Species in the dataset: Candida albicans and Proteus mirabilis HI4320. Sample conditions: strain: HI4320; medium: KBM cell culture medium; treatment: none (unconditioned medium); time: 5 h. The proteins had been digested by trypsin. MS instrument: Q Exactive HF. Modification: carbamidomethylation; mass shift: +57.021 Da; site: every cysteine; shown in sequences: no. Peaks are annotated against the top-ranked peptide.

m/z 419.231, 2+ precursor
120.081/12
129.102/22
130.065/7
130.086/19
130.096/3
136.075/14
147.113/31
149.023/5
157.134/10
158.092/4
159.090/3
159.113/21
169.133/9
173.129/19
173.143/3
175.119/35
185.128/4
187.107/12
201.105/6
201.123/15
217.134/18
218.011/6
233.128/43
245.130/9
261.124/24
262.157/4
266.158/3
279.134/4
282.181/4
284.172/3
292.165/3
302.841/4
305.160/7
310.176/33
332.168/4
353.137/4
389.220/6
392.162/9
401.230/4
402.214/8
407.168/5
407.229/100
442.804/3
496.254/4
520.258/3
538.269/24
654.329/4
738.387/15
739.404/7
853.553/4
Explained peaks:
  147.113 y1
  310.176 y2
  407.229 y3
  538.269 y4
  738.387 y6
  187.107 b2
  129.102 y1-H2O
  130.086 y1-NH3
  292.165 y2-H2O
  389.220 y3-H2O
  520.258 y4-H2O
  261.124 y4-NH3 2+
  282.181 b3-H2O
  159.113 a2
  173.129 int(SI-CO)
  201.123 int(SI)
  245.130 int(IM)
  392.162 int(MPY)
  136.075 imm Y
Putative IDs:
1. VSIMPYK - 99%
PTMs: none
Elemental formula: C39H64N8O10S
Monoisotopic mass: 836.4466 Da
Matched intensity: 62%
Bond coverage: 6 of 6
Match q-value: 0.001
Protein: Chaperone protein DnaK (dnaK, B4F2V5)
Location: 86-92
Taxon: Proteus mirabilis
Measured neutral mass: 836.447 Da
Termini: one end was not made by the enzyme